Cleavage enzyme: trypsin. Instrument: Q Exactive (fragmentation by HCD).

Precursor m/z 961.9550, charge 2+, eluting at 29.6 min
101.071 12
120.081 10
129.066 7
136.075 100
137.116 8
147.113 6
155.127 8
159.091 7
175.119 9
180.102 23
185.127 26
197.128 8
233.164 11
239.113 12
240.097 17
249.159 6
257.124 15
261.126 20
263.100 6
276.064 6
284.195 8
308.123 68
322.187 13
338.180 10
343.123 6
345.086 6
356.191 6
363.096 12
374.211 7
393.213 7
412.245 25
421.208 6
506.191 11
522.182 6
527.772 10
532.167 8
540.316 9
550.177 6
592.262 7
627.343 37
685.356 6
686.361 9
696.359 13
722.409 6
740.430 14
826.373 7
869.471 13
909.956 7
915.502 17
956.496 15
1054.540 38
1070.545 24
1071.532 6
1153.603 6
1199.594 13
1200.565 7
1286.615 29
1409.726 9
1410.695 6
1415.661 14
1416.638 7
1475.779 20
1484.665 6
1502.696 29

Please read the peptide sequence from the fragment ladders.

The precursor is at m/z 961.9550, its charge is 2+, and its neutral mass is 1921.895 Da.

Series: y; read from: C-terminus; start: water plus a proton (19.018):
y1 185.127: +166.109 = R(+10.01)
y2 284.195: +99.068 = V
y4 540.316: +256.121 = a mass that would fit Q + Q
y5 627.343: +87.027 = S
y6 740.430: +113.087 = L/I
y7 869.471: +129.041 = E
y8 956.496: +87.025 = S
y9 1070.545: +114.049 = N
y10 1199.594: +129.049 = E
y11 1286.615: +87.021 = S
y12 1415.661: +129.046 = E
y13 1502.696: +87.035 = S
Step from the final y ion to the whole peptide (MH+): 420.21 = an unassigned stretch

Start at 1.007 (a proton) and follow the b series from the N-terminus:
b ion 308.123: +307.116 = possibly C(+57.02) + F (order not shown)
b ion 421.208: +113.085 = L/I

Result: [307.116]LSESENSELS[256.121]VR(+10), incomplete where a mass is shown. Any L could be I.

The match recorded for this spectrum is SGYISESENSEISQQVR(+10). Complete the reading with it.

SGY accounts for the 307.116 gap (calc. 307.117).
QQ accounts for the 256.121 gap (calc. 256.117).
The peptide's calculated mass is 1921.889 Da.

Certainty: 99%
Ion assignments:
| m/z | ion |
|---|---|
| 101.071 | immonium Q |
| 136.075 | immonium Y |
| 185.127 | y(1) |
| 257.124 | internal QQ |
| 284.195 | y(2) |
| 308.123 | b(3) |
| 356.191 | internal QQV |
| 393.213 | a(4) |
| 421.208 | b(4) |
| 540.316 | y(4) |
| 627.343 | y(5) |
| 722.409 | y(6)-18 |
| 740.430 | y(6) |
| 869.471 | y(7) |
| 956.496 | y(8) |
| 1070.545 | y(9) |
| 1199.594 | y(10) |
| 1286.615 | y(11) |
| 1415.661 | y(12) |
| 1484.665 | y(13)-18 |
| 1502.696 | y(13) |